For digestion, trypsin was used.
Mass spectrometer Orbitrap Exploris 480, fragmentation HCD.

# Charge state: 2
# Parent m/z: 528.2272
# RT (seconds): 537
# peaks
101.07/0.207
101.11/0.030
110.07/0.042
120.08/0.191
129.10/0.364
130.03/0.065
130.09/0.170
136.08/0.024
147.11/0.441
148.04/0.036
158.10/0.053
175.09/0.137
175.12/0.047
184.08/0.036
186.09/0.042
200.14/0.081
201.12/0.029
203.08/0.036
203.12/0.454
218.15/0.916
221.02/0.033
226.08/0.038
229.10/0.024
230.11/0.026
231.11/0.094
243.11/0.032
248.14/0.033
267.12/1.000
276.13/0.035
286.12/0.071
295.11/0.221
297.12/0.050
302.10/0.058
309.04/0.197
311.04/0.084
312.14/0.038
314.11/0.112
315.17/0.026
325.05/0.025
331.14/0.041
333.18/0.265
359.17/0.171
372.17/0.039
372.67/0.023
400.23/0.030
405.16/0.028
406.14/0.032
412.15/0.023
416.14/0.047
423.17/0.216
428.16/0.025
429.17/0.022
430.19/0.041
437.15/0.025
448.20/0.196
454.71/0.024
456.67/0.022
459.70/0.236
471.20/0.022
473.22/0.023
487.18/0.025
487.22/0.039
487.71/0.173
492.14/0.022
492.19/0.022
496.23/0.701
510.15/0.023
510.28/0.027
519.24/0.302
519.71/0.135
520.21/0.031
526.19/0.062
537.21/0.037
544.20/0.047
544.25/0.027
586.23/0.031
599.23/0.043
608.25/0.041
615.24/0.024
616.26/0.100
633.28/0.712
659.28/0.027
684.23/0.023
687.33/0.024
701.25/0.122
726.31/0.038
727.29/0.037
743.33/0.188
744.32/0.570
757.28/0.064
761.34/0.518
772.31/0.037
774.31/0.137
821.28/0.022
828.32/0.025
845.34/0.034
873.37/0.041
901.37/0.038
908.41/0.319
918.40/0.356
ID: M(+15.99)FQNADDAK (secure)
Theoretical neutral mass: 1054.4390 Da; Mass error: +0.8 ppm; Bond coverage: 8 of 8; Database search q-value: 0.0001; Source protein: Glutamine synthetase (glnA, D6AXW4); Protein positions: 1-9; Species: Streptomyces albidoflavus; Neutral mass: 1054.440 Da; Stretches of unproven order: none
Peak annotations: 101.07 imm Q, 101.11 imm K, 120.08 imm F, 129.10 y1-H2O+, 130.09 y1-NH3+, 147.11 y1+, 200.14 y2-H2O+, 201.12 y2-NH3+, 218.15 y2+, 231.11 b2-CH4SO+, 243.11 QN internal, 248.14 FQ-CO internal, 267.12 a2+, 276.13 FQ internal, 295.11 b2+, 302.10 ADD internal, 315.17 y3-H2O+, 333.18 y3+, 359.17 b3-CH4SO+, 372.17 y7-H2O++, 372.67 y7-NH3++, 405.16 b3-H2O+, 406.14 b3-NH3+, 416.14 NADD internal, 423.17 b3+, 429.17 QNAD internal, 430.19 y4-H2O+, 448.20 y4+, 454.71 y8++, 473.22 b4-CH4SO+, 496.23 precursor-CH4SO++, 519.24 y5+, 519.71 precursor-NH3++, 537.21 b4+, 544.25 b5-CH4SO+, 608.25 b5+, 616.26 y6-NH3+, 633.28 y6+, 659.28 b6-CH4SO+, 743.33 y7-H2O+, 744.32 y7-NH3+, 761.34 y7+, 774.31 b7-CH4SO+, 821.28 b7-NH3+, 845.34 b8-CH4SO+, 908.41 y8+